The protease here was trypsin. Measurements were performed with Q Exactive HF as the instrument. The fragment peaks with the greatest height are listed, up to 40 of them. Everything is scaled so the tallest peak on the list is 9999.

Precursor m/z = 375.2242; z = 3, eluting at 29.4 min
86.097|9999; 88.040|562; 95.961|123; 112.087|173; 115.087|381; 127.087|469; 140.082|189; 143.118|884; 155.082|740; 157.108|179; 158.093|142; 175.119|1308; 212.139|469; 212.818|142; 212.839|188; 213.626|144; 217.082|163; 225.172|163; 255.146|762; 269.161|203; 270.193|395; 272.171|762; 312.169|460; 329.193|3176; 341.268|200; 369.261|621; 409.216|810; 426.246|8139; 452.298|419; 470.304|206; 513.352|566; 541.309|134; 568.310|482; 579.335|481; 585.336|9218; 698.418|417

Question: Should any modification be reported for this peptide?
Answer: Negative.

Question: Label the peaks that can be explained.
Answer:
y1 +R	175.12
y2 +P	272.17
y3 +G	329.19
y4 +P	426.25
y4 2+	213.63
b2 +RL	270.19
b3 +V	369.26
b4 +T	470.30
b5 +D	585.34
b6 +L	698.42
y1-H2O	157.11
y1-NH3	158.09
y2-NH3	255.15
y3-NH3	312.17
y4-NH3	409.22
b2-NH3 2+	127.09
b4-H2O	452.30
b5-NH3	568.31
a3	341.27
int PG	155.08
int TD	217.08
imm. L/I	86.10
imm. D	88.04
imm. R-NH3	112.09

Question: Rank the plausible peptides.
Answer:
1) RLVTDLPGPR (confidence 0.99)

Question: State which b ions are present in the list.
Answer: b2, b3, b4, b5 and b6.

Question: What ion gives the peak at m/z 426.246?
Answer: The signal at m/z 426.246 is annotated y4: the last 4 residues (PGPR), charge 1+.

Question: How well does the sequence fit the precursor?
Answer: Taking 375.2243 as the calculated m/z, the error equals -0.2 ppm.

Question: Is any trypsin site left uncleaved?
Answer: Uncut after R1; total 1.